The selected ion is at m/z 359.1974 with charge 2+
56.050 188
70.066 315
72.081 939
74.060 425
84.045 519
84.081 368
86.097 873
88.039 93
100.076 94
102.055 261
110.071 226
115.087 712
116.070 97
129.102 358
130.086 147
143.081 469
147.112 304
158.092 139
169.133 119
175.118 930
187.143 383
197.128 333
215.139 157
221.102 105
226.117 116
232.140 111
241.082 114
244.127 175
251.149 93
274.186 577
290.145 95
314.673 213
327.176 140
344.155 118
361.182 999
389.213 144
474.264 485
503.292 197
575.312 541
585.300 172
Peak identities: 74.060 imm(T), 86.097 imm(L/I), 88.039 imm(D), 115.087 a2, 143.081 b2, 158.092 y1-NH3, 175.118 y1, 187.143 int TL-CO, 197.128 int TL-H2O, 215.139 int TL, 226.117 b3-H2O, 244.127 b3, 290.145 y2, 314.673 y6-H2O(2+), 344.155 y3-NH3, 361.182 y3, 474.264 y4, 575.312 y5
Match: AATLADR, firm, 99%
Modified residues: none | Monoisotopic mass: 716.3817 Da | Mass error: -2.0 ppm | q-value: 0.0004 | From protein: Ribose-phosphate pyrophosphokinase 3 (PRS3, P38689) | Protein positions: 180-186 | Taxon: Saccharomyces cerevisiae | Measured neutral mass: 716.380 Da

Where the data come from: The sample was sourced from Saccharomyces cerevisiae. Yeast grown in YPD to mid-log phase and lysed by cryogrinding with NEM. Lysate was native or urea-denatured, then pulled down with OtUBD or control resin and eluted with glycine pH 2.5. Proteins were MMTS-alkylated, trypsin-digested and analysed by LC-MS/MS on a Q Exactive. The sample: material: whole cell lysate, affinity pulldown eluate; medium: YPD; time: mid-exponential phase. The protease used was trypsin. Data acquired on Q Exactive.